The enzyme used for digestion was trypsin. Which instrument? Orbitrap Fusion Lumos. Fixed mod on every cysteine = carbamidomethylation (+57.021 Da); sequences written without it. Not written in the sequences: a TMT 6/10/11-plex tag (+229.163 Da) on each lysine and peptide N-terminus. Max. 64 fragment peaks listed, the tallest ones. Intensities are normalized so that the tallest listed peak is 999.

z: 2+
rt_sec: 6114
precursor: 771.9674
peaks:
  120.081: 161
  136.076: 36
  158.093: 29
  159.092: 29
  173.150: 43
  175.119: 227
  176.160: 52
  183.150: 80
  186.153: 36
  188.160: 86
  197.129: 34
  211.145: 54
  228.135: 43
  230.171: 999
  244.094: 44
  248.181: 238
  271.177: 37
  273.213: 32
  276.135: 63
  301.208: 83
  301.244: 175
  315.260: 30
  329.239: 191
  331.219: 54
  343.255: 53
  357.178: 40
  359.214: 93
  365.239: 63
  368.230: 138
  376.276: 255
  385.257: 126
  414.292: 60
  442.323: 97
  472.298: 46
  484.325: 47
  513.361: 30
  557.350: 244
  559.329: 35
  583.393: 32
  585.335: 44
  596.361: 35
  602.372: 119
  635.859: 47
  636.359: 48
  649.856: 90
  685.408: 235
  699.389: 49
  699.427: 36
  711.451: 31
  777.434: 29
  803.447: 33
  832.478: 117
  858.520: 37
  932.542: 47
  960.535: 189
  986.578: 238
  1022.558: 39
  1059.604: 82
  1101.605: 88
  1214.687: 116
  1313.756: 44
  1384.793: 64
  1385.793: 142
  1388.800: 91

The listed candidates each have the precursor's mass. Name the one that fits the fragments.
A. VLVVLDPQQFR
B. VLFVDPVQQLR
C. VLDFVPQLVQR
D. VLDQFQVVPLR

Candidate D, VLDQFQVVPLR. Matching b and y ions: 5 for A, 5 for B, 7 for C and 16 for D.

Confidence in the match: very high, 99%
Fragment annotation:
- 175.119: y1
- 385.257: y3
- 484.325: y4
- 583.393: y5
- 711.451: y6
- 858.520: y7
- 986.578: y8
- 1101.605: y9
- 1214.687: y10
- 329.239: b1
- 442.323: b2
- 557.350: b3
- 685.408: b4
- 832.478: b5
- 960.535: b6
- 1059.604: b7
- 158.093: y1-NH3
- 271.177: y2-NH3
- 368.230: y3-NH3
- 301.244: a1
- 932.542: a6
- 183.150: int. PL-CO
- 197.129: int. VP
- 211.145: int. PL
- 228.135: int. QV
- 244.094: int. DQ
- 276.135: int. QF
- 357.178: int. LDQ
- 120.081: Imm-F
- 230.171: tag ion